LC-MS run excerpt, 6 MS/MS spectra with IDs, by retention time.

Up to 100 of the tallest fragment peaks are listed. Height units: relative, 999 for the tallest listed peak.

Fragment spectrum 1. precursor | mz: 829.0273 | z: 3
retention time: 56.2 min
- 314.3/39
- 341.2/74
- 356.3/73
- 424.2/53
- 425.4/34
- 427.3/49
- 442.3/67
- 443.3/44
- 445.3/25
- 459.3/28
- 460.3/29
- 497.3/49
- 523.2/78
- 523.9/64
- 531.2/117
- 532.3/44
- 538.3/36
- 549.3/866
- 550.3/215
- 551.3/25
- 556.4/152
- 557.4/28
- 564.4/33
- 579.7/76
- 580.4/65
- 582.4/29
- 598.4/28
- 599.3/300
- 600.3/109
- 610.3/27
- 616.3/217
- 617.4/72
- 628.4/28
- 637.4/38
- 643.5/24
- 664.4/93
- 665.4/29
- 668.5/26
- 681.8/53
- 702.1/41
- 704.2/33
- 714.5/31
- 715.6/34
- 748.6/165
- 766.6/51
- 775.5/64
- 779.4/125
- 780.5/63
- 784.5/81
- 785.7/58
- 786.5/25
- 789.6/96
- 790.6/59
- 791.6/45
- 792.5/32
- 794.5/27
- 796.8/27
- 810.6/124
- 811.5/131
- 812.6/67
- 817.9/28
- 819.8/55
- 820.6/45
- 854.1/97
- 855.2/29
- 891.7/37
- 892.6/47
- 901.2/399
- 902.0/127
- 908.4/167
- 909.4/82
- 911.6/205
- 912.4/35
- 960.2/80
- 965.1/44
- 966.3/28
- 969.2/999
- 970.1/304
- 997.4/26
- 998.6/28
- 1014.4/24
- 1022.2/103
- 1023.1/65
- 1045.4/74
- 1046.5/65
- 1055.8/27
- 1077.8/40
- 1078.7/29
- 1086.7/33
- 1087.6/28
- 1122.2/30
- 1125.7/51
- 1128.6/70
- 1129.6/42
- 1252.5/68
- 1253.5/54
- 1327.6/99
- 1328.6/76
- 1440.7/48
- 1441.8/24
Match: [Acetyl]-AEAENKPTAEEDLHEDDPNYR
Estimated confidence: confident, 99%
Chemical formula: C103H153N29O43
What each peak is: 549.3 y4, 664.4 y5, 779.4 y6, 908.4 y7, 1045.4 y8, 637.4 y10^2+, 766.6 y12^2+, 901.2 y15^2+, 965.1 y16^2+, 1022.2 y17^2+, 1086.7 y18^2+, 1122.2 y19^2+, 748.6 y19^3+, 1327.6 b12, 1440.7 b13, 789.6 b14^2+, 854.1 b15^2+, 911.6 b16^2+, 969.2 b17^2+, 531.2 y4-H2O, 960.2 b17-H2O^2+, 550.3 y4 iso1, 665.4 y5 iso1, 780.5 y6 iso1, 909.4 y7 iso1, 1328.6 b12 iso1, 1441.8 b13 iso1

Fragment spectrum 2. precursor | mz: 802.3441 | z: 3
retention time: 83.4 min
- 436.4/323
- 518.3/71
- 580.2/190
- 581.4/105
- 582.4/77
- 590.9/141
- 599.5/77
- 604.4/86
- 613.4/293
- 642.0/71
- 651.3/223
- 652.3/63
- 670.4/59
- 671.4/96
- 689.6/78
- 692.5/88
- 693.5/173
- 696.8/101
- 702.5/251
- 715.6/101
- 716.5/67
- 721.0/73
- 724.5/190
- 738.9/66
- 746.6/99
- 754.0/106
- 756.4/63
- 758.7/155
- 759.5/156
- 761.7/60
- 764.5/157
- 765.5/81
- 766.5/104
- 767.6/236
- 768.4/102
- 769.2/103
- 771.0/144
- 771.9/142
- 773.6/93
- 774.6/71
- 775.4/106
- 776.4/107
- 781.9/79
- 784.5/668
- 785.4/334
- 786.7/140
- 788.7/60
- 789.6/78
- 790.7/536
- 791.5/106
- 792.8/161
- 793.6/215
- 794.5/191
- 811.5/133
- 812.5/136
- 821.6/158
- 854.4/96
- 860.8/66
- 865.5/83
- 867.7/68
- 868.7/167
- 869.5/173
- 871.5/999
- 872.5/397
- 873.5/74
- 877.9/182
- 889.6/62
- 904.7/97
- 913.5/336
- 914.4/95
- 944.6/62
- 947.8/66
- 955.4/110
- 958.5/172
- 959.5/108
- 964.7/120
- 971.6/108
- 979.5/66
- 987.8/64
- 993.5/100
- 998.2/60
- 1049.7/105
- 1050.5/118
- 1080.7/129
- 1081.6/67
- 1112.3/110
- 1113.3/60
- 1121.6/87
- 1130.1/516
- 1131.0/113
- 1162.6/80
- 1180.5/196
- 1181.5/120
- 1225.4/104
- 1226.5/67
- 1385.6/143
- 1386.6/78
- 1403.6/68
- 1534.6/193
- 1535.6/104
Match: EGIC[Carbamidomethyl]GSC[Carbamidomethyl]SM[Oxidation]NIGGSNTLAC[Carbamidomethyl]LC[Carbamidomethyl]K
Estimated confidence: fairly confident, 90%
Chemical formula: C92H157N29O36S5
What each peak is: 580.2 y4, 651.3 y5, 764.5 y6, 865.5 y7, 979.5 y8, 1180.5 y11, 590.9 y11^2+, 998.2 b9, 1112.3 b10, 1225.4 b11, 613.4 b11^2+, 642.0 b12^2+, 670.4 b13^2+, 771.0 b15^2+, 877.9 b17^2+, 913.5 b18^2+, 993.5 b19^2+, 1130.1 b21^2+, 1162.6 y11-H2O, 604.4 b11-H2O^2+ or b6, 812.5 b16-H2O^2+ or y15-H2O^2+, 821.6 y15^2+ or b16^2+, 652.3 y5 iso1, 765.5 y6 iso1, 1113.3 b10 iso1, 1181.5 y11 iso1, 1226.5 b11 iso1

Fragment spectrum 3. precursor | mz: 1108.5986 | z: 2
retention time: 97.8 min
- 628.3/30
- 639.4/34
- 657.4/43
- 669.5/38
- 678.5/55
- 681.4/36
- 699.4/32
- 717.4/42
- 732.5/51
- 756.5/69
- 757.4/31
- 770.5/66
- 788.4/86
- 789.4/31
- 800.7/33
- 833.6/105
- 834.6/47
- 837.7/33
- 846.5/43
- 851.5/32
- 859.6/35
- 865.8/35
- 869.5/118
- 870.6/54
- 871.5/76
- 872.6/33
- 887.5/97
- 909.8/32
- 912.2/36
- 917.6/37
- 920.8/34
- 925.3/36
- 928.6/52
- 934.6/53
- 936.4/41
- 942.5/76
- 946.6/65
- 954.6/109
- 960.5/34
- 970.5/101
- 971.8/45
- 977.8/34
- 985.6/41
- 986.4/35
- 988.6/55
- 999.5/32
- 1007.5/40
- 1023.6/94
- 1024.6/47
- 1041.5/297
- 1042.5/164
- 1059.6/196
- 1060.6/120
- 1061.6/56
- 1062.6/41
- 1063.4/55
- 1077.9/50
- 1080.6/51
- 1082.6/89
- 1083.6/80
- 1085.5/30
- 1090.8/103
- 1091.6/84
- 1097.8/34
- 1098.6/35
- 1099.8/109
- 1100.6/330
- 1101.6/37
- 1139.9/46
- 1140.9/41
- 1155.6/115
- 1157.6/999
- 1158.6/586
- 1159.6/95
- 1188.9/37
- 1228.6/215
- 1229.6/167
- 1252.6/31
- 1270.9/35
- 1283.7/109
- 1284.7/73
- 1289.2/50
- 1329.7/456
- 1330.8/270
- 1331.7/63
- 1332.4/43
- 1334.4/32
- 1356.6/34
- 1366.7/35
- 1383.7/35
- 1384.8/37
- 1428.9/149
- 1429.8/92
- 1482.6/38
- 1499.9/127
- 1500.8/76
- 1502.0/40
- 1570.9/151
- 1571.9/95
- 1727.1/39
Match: MSGTIGVAAVTAGPGLTNTVTAVK
Estimated confidence: confident, 99%
Chemical formula: C95H166N26O32S
What each peak is: 732.5 y7, 833.6 y8, 946.6 y9, 1100.6 y11, 1157.6 y12, 1228.6 y13, 1329.7 y14, 1428.9 y15, 1499.9 y16, 1570.9 y17, 717.4 b8, 788.4 b9, 887.5 b10, 988.6 b11, 1059.6 b12, 1383.7 b16, 928.6 y9-H2O, 985.6 y10-H2O, 1082.6 y11-H2O, 628.3 b7-H2O, 699.4 b8-H2O, 869.5 b10-H2O, 970.5 b11-H2O, 1041.5 b12-H2O, 1098.6 b13-H2O, 1252.6 b15-H2O, 960.5 a11, 1099.8 parent-H2O^2+, 789.4 b9 iso1, 834.6 y8 iso1, 870.6 b10-H2O iso1, 1042.5 b12-H2O iso1, 1060.6 b12 iso1, 1101.6 y11 iso1, 1158.6 y12 iso1, 1229.6 y13 iso1, 1330.8 y14 iso1, 1384.8 b16 iso1, 1429.8 y15 iso1, 1500.8 y16 iso1, 1571.9 y17 iso1

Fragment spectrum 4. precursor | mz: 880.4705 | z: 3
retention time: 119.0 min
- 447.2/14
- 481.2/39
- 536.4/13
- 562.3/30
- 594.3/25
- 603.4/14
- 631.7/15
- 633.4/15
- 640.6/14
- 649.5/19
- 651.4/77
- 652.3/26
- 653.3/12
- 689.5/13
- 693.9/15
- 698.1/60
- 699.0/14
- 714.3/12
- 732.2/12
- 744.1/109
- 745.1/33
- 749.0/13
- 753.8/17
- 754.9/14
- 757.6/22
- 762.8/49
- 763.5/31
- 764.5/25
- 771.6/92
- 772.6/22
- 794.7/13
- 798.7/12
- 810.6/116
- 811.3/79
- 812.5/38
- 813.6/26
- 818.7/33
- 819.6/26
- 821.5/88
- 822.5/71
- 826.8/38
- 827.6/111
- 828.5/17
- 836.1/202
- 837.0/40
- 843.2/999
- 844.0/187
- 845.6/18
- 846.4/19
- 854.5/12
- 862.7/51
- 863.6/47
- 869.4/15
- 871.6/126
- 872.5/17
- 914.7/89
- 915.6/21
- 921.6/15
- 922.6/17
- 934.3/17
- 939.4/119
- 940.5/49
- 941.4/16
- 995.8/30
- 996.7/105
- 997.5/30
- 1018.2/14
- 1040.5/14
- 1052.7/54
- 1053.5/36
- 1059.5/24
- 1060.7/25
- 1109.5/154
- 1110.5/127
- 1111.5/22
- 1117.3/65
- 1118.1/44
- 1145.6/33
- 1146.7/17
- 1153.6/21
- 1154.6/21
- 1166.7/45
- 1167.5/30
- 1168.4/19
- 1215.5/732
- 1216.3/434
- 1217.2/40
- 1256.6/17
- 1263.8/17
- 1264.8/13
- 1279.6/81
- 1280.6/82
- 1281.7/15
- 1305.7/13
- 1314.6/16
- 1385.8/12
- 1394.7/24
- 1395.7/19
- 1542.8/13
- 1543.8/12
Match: IPPVELYPEDTPTKPLNAQELFK
Estimated confidence: confident, 99%
Chemical formula: C123H191N27O37
What each peak is: 1059.5 y9, 594.3 y10^2+, 744.1 y13^2+, 914.7 y16^2+, 1166.7 y20^2+, 1215.5 y21^2+, 810.6 y21^3+, 843.2 y22^3+, 1153.6 b10

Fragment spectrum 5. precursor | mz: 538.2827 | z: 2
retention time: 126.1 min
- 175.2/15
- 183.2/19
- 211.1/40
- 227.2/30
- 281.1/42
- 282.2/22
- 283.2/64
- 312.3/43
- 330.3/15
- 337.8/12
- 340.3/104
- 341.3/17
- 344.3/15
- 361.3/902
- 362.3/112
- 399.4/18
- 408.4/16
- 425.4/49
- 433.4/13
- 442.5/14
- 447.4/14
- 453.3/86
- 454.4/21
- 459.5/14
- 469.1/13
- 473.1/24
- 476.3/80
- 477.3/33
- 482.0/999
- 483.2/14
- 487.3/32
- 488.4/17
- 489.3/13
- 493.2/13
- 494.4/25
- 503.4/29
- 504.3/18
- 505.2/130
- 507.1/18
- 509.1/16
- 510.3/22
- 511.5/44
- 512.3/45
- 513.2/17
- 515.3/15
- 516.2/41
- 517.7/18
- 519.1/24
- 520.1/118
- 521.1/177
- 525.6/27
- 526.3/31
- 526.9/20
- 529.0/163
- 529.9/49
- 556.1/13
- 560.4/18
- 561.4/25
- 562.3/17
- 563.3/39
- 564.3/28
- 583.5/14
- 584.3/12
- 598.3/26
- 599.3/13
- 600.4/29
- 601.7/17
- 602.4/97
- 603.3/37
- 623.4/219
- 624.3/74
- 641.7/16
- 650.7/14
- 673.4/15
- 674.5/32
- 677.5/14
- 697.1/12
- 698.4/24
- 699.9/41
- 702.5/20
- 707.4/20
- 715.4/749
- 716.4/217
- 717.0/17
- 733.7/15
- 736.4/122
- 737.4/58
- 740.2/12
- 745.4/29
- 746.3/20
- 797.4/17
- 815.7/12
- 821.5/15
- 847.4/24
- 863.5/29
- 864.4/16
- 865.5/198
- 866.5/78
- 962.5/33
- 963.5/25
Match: LPEIFDWR
Estimated confidence: confident, 99%
Chemical formula: C52H74N12O13
What each peak is: 361.3 y2, 476.3 y3, 623.4 y4, 736.4 y5, 865.5 y6, 962.5 y7, 482.0 y7^2+, 211.1 b2, 340.3 b3, 453.3 b4, 600.4 b5, 715.4 b6, 847.4 y6-H2O, 425.4 a4, 362.3 y2 iso1, 454.4 b4 iso1, 477.3 y3 iso1, 624.3 y4 iso1, 716.4 b6 iso1, 737.4 y5 iso1, 866.5 y6 iso1, 963.5 y7 iso1

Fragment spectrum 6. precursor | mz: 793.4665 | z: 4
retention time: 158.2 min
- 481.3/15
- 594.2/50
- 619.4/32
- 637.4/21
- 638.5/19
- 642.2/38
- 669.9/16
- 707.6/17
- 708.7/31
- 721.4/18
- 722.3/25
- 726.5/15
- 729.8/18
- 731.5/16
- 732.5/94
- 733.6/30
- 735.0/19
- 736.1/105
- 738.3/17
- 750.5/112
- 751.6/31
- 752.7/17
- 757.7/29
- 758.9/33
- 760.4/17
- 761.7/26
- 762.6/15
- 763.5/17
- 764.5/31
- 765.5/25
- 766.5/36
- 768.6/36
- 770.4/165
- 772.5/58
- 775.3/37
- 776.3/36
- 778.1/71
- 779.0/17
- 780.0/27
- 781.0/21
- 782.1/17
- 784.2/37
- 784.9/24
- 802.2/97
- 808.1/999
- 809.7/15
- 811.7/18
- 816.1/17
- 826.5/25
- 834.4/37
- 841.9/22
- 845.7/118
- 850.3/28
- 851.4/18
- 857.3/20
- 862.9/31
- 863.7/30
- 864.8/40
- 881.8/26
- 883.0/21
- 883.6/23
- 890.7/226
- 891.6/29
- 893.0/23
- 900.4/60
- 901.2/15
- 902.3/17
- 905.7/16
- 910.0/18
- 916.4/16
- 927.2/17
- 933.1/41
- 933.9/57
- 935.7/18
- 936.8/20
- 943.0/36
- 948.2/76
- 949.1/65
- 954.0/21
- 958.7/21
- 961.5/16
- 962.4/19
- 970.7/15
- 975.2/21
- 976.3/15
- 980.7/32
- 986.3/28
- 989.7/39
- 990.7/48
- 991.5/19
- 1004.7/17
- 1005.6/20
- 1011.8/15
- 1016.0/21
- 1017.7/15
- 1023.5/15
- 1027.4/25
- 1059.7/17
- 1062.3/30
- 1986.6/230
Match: ITLPVLLLNANNDPLVPLPLLEIGKEYAK
Estimated confidence: confident, 99%
Chemical formula: C149H248N34O41
What each peak is: 948.2 y17^2+, 1062.3 y19^2+, 770.4 y21^3+, 637.4 b6, 750.5 b7, 619.4 b6-H2O, 732.5 b7-H2O, 736.1 b14-H2O^2+ or y13^2+, 808.1 y22^3+ or y7, 845.7 b8-H2O or y23^3+, 890.7 y16^2+ or b17-H2O^2+, 733.6 b7-H2O iso1, 751.6 b7 iso1

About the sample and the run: Taxonomy: Magallana gigas. Recorded for this sample: material: gill mitochondria; extract: phosphoprotein-enriched mitochondrial proteins. The peptides come from proteins digested with trypsin. Dissociation method: CID. The fragment scans are low resolution (about ±0.5 m/z).